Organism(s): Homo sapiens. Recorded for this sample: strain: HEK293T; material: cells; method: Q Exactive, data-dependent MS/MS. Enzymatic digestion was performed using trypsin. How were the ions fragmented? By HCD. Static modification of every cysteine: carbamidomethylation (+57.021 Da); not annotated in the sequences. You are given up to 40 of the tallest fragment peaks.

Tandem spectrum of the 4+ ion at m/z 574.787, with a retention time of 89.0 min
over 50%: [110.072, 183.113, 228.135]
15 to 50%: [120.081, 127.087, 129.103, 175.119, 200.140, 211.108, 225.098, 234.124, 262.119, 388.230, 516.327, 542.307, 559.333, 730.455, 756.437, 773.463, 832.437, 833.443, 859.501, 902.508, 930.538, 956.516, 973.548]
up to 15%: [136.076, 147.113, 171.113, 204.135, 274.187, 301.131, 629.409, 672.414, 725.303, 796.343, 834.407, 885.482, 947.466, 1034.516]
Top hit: LNFSHGTHEYHAETIK(+43.01)NVR, 0.70; else (+43.01)-LNFSHGTHEYHAETIKNVR, 0.25
Observed mass: 2295.119 Da
Fragment ions under the best match: y1 (175.119); y2 (274.187); y3 (388.230); y4 (559.333); y5 (672.414); y6 (773.463); y7 (902.508); y8 (973.548); b2 (228.135); y4-17 (542.307); y6-17 (756.437); y7-17 (885.482); y8-17 (956.516); b2-17 (211.108); a2 (200.140); SH internal (225.098); NF-28 internal (234.124); NF internal (262.119); YH internal (301.131); immonium H (110.072); immonium F (120.081); immonium Y (136.076)